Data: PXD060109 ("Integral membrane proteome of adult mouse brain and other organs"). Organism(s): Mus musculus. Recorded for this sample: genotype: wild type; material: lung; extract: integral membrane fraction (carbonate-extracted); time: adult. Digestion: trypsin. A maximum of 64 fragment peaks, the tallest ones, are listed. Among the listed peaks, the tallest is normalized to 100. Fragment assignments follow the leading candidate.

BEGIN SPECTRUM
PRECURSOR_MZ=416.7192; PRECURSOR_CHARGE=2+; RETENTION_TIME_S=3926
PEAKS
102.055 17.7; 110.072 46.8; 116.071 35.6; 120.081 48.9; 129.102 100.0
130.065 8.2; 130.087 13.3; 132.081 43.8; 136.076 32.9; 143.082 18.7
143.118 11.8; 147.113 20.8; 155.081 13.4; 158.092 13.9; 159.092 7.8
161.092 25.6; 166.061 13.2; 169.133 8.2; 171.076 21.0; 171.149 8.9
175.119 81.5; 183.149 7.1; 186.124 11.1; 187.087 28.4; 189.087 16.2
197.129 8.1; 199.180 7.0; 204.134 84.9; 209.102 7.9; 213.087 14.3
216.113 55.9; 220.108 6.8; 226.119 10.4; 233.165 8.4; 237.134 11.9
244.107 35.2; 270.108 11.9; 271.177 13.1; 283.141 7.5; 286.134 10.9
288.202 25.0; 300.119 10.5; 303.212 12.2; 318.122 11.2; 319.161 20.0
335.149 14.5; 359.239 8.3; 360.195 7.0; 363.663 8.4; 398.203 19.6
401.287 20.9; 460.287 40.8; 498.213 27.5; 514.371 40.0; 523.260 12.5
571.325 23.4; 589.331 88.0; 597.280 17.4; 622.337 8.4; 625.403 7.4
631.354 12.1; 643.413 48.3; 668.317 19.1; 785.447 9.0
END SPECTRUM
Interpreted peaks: 102.055 (imm E); 158.092 (y1-NH3); 159.092 (imm W); 175.119 (y1); 216.113 (a2); 244.107 (b2); 271.177 (y2-NH3); 288.202 (y2); 359.239 (y3); 460.287 (y4); 571.325 (y5-H2O); 589.331 (y5)
Call: GWETAIR (99%)
Molecular formula: C37H57N11O11
Monoisotopic mass: 831.4239 Da
Precursor error: -0.1 ppm
Explained intensity: 28%
Backbone bonds with an ion: 5 of 6
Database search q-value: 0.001
Protein match: Serine/threonine-protein kinase D2 (Prkd2, Q8BZ03)
Location: 500-506
Protein's organism: Mus musculus
Order taken from the database: G1-W2